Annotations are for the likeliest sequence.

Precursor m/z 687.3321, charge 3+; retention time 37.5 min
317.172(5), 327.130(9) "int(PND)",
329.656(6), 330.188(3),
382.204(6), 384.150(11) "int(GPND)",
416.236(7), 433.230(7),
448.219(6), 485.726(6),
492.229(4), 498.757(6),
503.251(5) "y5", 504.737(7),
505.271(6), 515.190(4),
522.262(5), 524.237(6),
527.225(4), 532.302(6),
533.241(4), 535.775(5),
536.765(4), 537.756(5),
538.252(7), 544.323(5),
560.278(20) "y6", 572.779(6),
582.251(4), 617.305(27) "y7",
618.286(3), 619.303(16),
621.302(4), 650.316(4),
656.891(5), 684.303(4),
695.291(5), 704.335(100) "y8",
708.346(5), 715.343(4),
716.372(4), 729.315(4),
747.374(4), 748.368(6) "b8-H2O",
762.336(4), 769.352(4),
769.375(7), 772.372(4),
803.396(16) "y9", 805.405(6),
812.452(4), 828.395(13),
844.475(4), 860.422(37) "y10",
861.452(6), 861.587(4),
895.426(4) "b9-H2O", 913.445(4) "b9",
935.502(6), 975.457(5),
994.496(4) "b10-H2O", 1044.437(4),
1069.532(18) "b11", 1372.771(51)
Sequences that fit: {"ALGPNDPTFVGMGVSGGAEGAR": "good, 90%"}
Modifications: none; Elemental formula: C87H138N26O30S; Monoisotopic mass: 2058.9793 Da; Precursor error: -2.3 ppm; Matched intensity: 46%; Bond coverage: 8 of 21; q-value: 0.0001; Protein match: 6-phosphogluconate dehydrogenase, decarboxylating (gnd, Q579X5); Location: 116-137; Species: Brucella abortus; Order not fixed by the main ion series: A1-F9, V10-G11, A18-R22

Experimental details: The sample was obtained from Brucella abortus. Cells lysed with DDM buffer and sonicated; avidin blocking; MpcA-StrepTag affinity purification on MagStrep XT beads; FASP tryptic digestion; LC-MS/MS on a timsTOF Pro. Experimental condition: material: cell lysate; extract: Strep-tag affinity pull-down of MpcA (MagStrep XT beads). The proteins had been digested by trypsin. Tandem mass spectra were obtained on timsTOF Pro.